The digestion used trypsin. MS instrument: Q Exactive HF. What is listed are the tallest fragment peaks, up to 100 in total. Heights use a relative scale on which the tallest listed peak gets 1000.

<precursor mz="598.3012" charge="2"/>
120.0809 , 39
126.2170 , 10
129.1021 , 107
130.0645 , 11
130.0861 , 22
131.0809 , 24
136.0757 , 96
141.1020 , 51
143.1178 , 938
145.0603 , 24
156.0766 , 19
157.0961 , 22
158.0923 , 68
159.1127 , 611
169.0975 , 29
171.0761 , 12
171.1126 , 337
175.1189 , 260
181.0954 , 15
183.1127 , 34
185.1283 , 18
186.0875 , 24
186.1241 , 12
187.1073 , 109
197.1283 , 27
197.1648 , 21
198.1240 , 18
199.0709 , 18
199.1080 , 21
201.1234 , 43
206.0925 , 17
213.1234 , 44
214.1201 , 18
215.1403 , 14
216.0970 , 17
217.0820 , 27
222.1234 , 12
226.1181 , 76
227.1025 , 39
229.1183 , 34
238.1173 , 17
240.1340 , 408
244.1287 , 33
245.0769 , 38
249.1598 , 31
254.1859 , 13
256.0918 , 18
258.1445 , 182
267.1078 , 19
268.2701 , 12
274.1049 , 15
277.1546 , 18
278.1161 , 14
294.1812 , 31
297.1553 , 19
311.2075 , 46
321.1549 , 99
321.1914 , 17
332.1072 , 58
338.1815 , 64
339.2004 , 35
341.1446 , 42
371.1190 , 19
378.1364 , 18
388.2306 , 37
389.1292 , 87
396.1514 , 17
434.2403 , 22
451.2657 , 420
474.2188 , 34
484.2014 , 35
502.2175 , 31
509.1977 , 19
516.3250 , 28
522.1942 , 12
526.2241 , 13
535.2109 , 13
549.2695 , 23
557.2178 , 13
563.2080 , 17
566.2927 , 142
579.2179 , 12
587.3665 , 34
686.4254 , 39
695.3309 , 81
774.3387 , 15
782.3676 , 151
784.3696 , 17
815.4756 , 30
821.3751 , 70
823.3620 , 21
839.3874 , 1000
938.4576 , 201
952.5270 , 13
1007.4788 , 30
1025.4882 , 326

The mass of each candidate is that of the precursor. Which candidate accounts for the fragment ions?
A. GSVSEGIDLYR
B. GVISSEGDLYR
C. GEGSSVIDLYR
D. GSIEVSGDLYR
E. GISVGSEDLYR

Pick E, GISVGSEDLYR. Ion matches (b and y): 6 for A, 6 for B, 5 for C, 7 for D and 11 for E.

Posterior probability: 99%
Identified fragments: {"VG-CO internal": 129.1021, "imm. Y": 136.0757, "a2": 143.1178, "GS internal": 145.0603, "VG internal": 157.0961, "y1-NH3": 158.0923, "SV-CO internal": 159.1127, "SV-H2O internal": 169.0975, "b2": 171.1126, "y1": 175.1189, "IS-H2O internal": 183.1127, "SV internal": 187.1073, "SE-H2O internal": 199.0709, "IS internal": 201.1234, "SE internal": 217.0820, "SVG-H2O internal": 226.1181, "DL internal": 229.1183, "b3-H2O": 240.1340, "SVG internal": 244.1287, "ED internal": 245.0769, "LY-CO internal": 249.1598, "GSE-H2O internal": 256.0918, "b3": 258.1445, "GSE internal": 274.1049, "LY internal": 277.1546, "y2-NH3": 321.1549, "SED internal": 332.1072, "y2": 338.1815, "b4-H2O": 339.2004, "GSED internal": 389.1292, "y3-NH3": 434.2403, "y3": 451.2657, "y4-NH3": 549.2695, "y4": 566.2927, "y5": 695.3309, "y6": 782.3676, "y7-H2O": 821.3751, "y7": 839.3874, "y8": 938.4576, "y9-H2O": 1007.4788, "y9": 1025.4882}